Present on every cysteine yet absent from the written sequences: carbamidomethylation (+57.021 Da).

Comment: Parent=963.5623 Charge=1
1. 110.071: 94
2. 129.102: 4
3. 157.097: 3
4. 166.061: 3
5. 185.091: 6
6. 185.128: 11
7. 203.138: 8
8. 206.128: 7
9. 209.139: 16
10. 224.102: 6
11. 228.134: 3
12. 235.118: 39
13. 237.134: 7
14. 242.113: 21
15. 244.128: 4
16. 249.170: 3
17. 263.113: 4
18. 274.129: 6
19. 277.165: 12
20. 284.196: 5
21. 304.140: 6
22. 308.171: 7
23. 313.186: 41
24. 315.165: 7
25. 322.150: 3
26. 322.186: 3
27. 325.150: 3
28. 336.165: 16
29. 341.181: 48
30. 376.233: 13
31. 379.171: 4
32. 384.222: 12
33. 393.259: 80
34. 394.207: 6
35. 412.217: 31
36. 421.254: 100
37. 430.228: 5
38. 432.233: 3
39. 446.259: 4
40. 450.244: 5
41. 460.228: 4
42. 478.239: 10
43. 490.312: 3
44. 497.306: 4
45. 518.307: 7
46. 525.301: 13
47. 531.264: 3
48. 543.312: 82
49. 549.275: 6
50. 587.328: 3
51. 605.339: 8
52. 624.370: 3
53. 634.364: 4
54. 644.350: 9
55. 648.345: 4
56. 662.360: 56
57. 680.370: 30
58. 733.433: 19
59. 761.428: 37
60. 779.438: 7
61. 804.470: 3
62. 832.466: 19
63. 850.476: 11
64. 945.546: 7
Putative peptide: LAVHPSGVAL
ID confidence: 0.99
Modifications: none | Elemental formula: C44H74N12O12 | Calculated monoisotopic mass: 962.5549 Da | Mass error: +0.1 ppm | Intensity explained: 83% | Bond coverage: 9 of 9 | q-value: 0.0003 | Protein match: Ubiquitin-like protein ISG15 (ISG15, P05161) | Measured neutral mass: 962.555 Da
Identified fragments: y2 +AL at 203.138, y5 +SGV at 446.259, y6 +P at 543.312, y7 +H at 680.370, y8 +V at 779.438, y9 +A at 850.476, b2 +LA at 185.128, b3 +V at 284.196, b4 +H at 421.254, b5 +P at 518.307, b6 +S at 605.339, b7 +G at 662.360, b8 +V at 761.428, b9 +A at 832.466, y6-H2O at 525.301, b6-H2O at 587.328, b7-H2O at 644.350, a4 at 393.259, a5 at 490.312, a7 at 634.364, a8 at 733.433, a9 at 804.470, parent-H2O at 945.546, int(GV-CO) at 129.102, int(GV) at 157.097, int(PS) at 185.091, int(VH-CO) at 209.139, int(PSG-H2O) at 224.102, int(GVA) at 228.134, int(HP) at 235.118, int(VH) at 237.134, int(PSG) at 242.113, int(SGV) at 244.128, int(HPS-H2O) at 304.140, int(AVH) at 308.171, int(SGVA) at 315.165, int(HPS) at 322.150, int(PSGV) at 341.181, int(HPSG) at 379.171, int(PSGVA) at 412.217, imm H at 110.071

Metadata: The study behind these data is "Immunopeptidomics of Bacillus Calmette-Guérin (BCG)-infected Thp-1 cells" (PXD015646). The peptides were measured without protease digestion. Tandem mass spectra were obtained on Orbitrap Fusion Lumos.